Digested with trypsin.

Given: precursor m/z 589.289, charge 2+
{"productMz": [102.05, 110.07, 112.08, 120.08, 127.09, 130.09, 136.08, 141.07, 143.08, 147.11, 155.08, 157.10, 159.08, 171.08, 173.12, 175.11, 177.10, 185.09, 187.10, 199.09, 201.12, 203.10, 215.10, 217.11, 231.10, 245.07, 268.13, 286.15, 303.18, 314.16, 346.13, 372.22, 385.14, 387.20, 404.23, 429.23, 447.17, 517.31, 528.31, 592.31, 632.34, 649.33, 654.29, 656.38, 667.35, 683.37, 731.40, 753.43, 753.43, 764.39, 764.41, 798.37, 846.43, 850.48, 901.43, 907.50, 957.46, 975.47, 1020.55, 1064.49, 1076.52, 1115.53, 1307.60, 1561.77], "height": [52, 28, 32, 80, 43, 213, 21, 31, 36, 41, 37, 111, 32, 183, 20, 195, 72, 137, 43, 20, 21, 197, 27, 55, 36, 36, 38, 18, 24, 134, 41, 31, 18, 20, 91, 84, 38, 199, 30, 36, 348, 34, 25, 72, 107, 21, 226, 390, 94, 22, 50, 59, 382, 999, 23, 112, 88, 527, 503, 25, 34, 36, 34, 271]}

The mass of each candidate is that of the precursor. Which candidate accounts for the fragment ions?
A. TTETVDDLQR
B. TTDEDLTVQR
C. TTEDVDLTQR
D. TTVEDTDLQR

C - TTEDVDLTQR. Compare the matched b and y ions: 5 for A, 6 for B, 10 for C and 5 for D.

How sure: 99%
Ion assignments: 303.18 is y2 | 404.23 is y3 | 517.31 is y4 | 632.34 is y5 | 731.40 is y6 | 846.43 is y7 | 975.47 is y8 | 1076.52 is y9 | 203.10 is b2 | 447.17 is b4 | 286.15 is y2-NH3 | 387.20 is y3-NH3 | 957.46 is y8-H2O | 185.09 is b2-H2O | 175.11 is a2 | 346.13 is TED internal | 102.05 is E immonium